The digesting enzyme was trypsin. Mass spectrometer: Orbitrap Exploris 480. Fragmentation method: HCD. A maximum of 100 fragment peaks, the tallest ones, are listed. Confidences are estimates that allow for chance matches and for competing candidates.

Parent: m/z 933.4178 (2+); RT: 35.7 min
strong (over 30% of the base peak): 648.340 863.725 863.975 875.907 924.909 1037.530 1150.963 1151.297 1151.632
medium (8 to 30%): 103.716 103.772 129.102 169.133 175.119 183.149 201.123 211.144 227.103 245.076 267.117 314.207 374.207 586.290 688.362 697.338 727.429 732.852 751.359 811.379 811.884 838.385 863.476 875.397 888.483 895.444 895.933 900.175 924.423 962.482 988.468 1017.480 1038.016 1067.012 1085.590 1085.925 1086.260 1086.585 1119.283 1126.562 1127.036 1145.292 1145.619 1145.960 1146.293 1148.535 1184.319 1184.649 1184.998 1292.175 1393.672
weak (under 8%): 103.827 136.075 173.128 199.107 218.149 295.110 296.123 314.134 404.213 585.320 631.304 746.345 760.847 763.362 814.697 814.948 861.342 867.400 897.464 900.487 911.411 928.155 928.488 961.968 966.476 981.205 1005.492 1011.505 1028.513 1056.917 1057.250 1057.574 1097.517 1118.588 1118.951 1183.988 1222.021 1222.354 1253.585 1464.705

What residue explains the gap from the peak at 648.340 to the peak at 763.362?
Observed difference: 115.022. Matching residue: aspartate (D). Residue mass: 115.027.

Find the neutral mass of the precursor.
First m/z − 1.00728, then × 2: 1864.821 Da.

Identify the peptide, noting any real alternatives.
DETGMNNVLEDWRMR
Probability: 0.99

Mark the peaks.
648.340 (y4), 875.907 (y14++), 924.909 (precursor-NH3++), 811.884 (y13++ M+1), 811.379 (y13++), 175.119 (y1), 988.468 (y7-NH3), 245.076 (b2), 924.423 (precursor-H2O++), 763.362 (y5), 861.342 (b8), 1005.492 (y7), 867.400 (y14-NH3++), 631.304 (y4-NH3), 746.345 (y5-NH3), 760.847 (y12++)

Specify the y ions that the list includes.
y1, y4, y5, y7, y12, y13 and y14.

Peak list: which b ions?
b2 and b8.